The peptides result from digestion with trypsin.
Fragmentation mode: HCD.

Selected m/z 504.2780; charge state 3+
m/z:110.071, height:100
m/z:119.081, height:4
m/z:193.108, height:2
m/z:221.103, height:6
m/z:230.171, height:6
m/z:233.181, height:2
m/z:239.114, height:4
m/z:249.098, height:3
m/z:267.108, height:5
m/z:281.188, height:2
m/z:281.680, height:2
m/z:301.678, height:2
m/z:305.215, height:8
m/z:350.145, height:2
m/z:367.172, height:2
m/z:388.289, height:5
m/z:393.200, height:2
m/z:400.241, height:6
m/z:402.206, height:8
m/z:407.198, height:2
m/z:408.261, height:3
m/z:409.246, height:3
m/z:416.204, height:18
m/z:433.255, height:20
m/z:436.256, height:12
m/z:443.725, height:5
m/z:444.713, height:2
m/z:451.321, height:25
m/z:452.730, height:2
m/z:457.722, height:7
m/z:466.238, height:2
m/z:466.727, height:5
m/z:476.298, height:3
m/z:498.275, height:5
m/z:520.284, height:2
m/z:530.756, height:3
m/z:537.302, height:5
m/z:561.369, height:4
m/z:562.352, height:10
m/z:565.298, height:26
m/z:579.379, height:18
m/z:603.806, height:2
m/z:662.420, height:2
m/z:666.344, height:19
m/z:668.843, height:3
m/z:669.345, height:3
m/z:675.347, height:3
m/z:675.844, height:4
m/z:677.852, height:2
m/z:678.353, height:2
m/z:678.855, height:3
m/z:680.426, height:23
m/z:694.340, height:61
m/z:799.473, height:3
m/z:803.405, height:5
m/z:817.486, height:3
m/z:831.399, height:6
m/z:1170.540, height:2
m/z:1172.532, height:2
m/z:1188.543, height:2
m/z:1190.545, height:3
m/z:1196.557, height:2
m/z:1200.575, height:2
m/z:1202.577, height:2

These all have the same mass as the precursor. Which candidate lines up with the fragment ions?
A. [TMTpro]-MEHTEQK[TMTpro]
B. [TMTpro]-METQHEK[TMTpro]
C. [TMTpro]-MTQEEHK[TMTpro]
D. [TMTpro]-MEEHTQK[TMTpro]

D

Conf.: 99%
What each peak is: imm H at 110.071, int. HT-H2O at 221.103, int. HT at 239.114, int. EH-H2O at 249.098, int. EH at 267.108, y2-NH3^2 at 281.680, cleaved tag at 305.215, int. HTQ at 367.172, y4-H2O^2 at 400.241, b4-H2O^2 at 407.198, a1 at 408.261, y4^2 at 409.246, b4^2 at 416.204, b1 at 436.256, y1 at 451.321, b5-H2O^2 at 457.722, b5^2 at 466.727, parent-H2O^3 at 498.275, b6^2 at 530.756, a2 at 537.302, y2-H2O at 561.369, y2-NH3 at 562.352, b2 at 565.298, y2 at 579.379, y3-H2O at 662.420, a3 at 666.344, y3 at 680.426, b3 at 694.340, y4-H2O at 799.473, a4 at 803.405, y4 at 817.486, b4 at 831.399